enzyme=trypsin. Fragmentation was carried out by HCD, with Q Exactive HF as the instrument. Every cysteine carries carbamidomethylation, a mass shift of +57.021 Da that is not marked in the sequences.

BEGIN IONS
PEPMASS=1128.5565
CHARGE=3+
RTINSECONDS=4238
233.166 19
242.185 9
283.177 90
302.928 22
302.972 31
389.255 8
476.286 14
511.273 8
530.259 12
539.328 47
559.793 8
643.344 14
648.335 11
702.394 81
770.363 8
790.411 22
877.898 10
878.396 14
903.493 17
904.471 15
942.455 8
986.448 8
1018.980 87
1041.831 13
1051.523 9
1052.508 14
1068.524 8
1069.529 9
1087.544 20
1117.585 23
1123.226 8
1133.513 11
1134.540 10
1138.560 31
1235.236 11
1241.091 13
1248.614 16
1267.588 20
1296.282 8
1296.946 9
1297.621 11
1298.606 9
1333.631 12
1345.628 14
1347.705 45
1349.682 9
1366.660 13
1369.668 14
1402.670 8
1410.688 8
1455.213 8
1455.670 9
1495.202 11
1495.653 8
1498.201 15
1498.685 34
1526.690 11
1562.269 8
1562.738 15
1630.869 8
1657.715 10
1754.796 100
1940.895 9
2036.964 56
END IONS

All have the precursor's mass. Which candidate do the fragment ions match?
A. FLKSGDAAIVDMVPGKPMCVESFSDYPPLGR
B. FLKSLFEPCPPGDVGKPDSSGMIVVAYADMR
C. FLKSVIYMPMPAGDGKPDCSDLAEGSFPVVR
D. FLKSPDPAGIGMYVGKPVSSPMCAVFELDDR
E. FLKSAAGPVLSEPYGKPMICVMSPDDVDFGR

Answer: A
In terms of matched b and y ions, the counts are 25 for A, 4 for B, 4 for C, 5 for D and 4 for E.

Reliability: confident
Peak identities: 233.166 (a2), 242.185 (internal LK), 283.177 (internal PGK), 389.255 (b3), 476.286 (b4), 511.273 (internal PGKPM), 539.328 (y5), 648.335 (b6), 702.394 (y6), 790.411 (b8), 877.898 (y15++), 878.396 (y15++ M+1), 903.493 (b9), 1018.980 (y18++), 1041.831 (y29+++), 1051.523 (y9), 1068.524 (y19++), 1117.585 (b11), 1138.560 (y10), 1241.091 (y22++), 1248.614 (b12), 1267.588 (y11), 1297.621 (y23++), 1347.705 (b13), 1366.660 (y12), 1498.201 (y28++), 1526.690 (y13), 1562.269 (y29++), 1657.715 (y14), 1754.796 (y15), 2036.964 (y18)